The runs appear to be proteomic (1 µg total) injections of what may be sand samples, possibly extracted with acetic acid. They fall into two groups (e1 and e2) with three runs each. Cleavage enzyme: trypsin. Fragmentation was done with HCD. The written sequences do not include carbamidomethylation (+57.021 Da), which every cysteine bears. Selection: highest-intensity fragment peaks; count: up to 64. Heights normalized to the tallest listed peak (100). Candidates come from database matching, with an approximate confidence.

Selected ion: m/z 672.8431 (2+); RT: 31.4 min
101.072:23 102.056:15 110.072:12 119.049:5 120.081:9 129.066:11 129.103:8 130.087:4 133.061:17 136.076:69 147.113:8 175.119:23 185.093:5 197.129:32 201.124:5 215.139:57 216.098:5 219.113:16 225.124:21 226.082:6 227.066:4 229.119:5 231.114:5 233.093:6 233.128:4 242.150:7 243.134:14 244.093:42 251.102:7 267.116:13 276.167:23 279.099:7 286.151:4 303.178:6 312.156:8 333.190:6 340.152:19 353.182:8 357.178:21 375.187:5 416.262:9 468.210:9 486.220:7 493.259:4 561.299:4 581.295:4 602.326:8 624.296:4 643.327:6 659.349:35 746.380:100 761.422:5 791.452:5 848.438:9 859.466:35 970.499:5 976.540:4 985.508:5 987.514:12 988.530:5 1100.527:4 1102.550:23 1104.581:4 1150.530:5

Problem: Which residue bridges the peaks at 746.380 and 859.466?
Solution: Between the peaks lies a gap of 113.086, matching leucine or isoleucine (L/I), for which the residue mass is 113.084.

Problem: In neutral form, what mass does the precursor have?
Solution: Applying (m/z − 1.00728) × 2 yields 1343.672 Da.

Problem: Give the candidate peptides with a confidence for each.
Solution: EIDQLSGGELQR, 0.99

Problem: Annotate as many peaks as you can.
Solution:
- 746.380: y7
- 215.139: a2
- 244.093: internal DQ
- 659.349: y6
- 859.466: y8
- 1102.550: y10
- 175.119: y1
- 101.072: Imm-Q
- 357.178: internal IDQ
- 225.124: b2-H2O
- 340.152: b3-H2O
- 102.056: a1
- 243.134: b2
- 987.514: y9
- 468.210: b4-H2O
- 416.262: y3
- 602.326: y5
- 242.150: internal QL
- 486.220: b4
- 303.178: y2
- 970.499: y9-NH3
- 216.098: internal DQ-CO
- 229.119: internal ID
- 201.124: internal LS
- 581.295: b5-H2O
- 286.151: y2-NH3
Probable co-eluting peptide: YDNEGSTFDHSSIVEGTR, 3+, precursor 671.97. Ions: y2 276.167, b2 279.099, y3 333.190, y5 561.299, y7 761.422, y9 985.508, y10 1100.527